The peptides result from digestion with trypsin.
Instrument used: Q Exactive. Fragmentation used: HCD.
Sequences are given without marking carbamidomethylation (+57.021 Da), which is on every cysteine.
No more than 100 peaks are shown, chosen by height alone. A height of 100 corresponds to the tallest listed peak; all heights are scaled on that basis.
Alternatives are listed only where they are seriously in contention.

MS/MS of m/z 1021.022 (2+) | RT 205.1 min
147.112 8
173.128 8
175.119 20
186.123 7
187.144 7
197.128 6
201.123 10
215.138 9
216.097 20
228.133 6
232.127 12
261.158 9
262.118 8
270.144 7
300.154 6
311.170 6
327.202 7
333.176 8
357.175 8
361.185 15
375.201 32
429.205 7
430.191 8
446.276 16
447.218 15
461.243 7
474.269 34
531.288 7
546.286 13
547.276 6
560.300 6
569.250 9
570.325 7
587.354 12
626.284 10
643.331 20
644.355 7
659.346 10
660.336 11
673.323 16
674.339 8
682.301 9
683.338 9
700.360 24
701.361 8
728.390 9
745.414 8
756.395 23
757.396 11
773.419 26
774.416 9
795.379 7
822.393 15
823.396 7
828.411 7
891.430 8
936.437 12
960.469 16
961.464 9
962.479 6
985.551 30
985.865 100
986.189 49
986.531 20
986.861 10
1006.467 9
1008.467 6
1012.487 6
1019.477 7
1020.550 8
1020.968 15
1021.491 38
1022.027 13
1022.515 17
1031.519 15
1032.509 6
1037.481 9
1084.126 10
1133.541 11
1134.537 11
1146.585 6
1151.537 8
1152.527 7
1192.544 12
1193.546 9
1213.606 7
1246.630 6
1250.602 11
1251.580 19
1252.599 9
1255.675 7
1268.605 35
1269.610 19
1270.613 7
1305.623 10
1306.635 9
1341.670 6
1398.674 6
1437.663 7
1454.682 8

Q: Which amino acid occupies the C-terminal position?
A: Valine (V)

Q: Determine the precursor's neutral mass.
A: The expression (m/z − 1.00728) × 2 evaluates to 2040.029 Da.

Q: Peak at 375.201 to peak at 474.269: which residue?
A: Spacing 99.068 -> valine (V), residue mass 99.068.

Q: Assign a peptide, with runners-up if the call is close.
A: IFNVLGEPVDEQGPVNTNV
Confidence: 90%

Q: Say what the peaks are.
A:
mz,ion
232.13,y_2
261.16,b_2
300.15,internal-LGE
311.17,internal-PVN
327.20,internal-NVL
333.18,y_3
361.19,internal-FNV
375.20,b_3
429.21,y_4-H2O
430.19,y_4-NH3
446.28,a_4
447.22,y_4
474.27,b_4
546.29,y_5
570.33,b_5-NH3
587.35,b_5
643.33,y_6
683.34,y_7-NH3
700.36,y_7
701.36,y_7 M+1
756.40,b_7-NH3
757.40,b_7-NH3 M+1
773.42,b_7
774.42,b_7 M+1
828.41,y_8
1012.49,prec-NH3^2
1213.61,b_11
1250.60,y_12-H2O
1251.58,y_12-NH3
1268.61,y_12
1269.61,y_12 M+1
1270.61,y_12 M+2
1341.67,b_12
1398.67,b_13
1437.66,y_14-NH3
1454.68,y_14